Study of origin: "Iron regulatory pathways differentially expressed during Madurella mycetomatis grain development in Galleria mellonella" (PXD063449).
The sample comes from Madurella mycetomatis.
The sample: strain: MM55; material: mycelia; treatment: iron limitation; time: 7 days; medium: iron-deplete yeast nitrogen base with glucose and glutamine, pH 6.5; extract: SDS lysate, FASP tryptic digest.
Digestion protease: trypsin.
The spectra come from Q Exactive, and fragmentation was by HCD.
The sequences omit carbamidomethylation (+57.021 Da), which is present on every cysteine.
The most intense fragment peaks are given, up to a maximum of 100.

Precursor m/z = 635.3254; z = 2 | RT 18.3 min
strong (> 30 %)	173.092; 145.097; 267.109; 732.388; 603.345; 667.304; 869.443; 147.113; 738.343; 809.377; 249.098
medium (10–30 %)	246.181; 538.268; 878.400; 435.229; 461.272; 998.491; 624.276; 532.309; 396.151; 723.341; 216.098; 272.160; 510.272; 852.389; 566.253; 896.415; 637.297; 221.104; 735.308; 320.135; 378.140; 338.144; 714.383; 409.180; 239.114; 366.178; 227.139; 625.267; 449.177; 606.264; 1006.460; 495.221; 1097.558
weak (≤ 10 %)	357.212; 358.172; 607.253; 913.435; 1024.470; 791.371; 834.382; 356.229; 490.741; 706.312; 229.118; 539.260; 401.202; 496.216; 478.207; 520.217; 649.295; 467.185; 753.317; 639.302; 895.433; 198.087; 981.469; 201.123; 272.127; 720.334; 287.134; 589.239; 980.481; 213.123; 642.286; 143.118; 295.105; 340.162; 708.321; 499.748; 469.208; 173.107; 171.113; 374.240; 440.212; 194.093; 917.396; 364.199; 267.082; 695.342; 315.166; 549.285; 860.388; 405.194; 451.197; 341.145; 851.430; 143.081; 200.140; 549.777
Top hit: TAVEHEAASQVK
How sure: 99%
Modifications: none
Theoretical neutral mass: 1268.6361 Da
Precursor mass error: +0.1 ppm
Matched intensity: 75%
Bond coverage: 10 of 11
Protein's organism: Madurella mycetomatis
Fragment annotation:
143.081  AA internal
143.118  AV-CO internal
145.097  a2
147.113  y1
171.113  AV internal
173.092  b2
198.087  SQ-H2O internal
201.123  VE-CO internal
216.098  SQ internal
229.118  VE internal
239.114  EH-CO internal
246.181  y2
249.098  EH-H2O internal
267.109  EH internal
272.160  b3
287.134  ASQ internal
315.166  SQV internal
320.135  HEA-H2O internal
338.144  HEA internal
356.229  y3-H2O
357.212  y3-NH3
358.172  AASQ internal
366.178  VEH internal
374.240  y3
378.140  EHE-H2O internal
396.151  EHE internal
401.202  b4
405.194  b8(2+)
409.180  HEAA internal
435.229  y8(2+)
461.272  y4
467.185  EHEA internal
490.741  y9-H2O(2+)
495.221  VEHE internal
499.748  y9(2+)
532.309  y5
538.268  b5
549.285  y10(2+)
603.345  y6
649.295  b6-H2O
667.304  b6
714.383  y7-H2O
720.334  b7-H2O
732.388  y7
738.343  b7
791.371  b8-H2O
809.377  b8
851.430  y8-H2O
869.443  y8
878.400  b9-H2O
896.415  b9
980.481  y9-H2O
981.469  y9-NH3
998.491  y9
1006.460  b10-H2O
1024.470  b10
1097.558  y10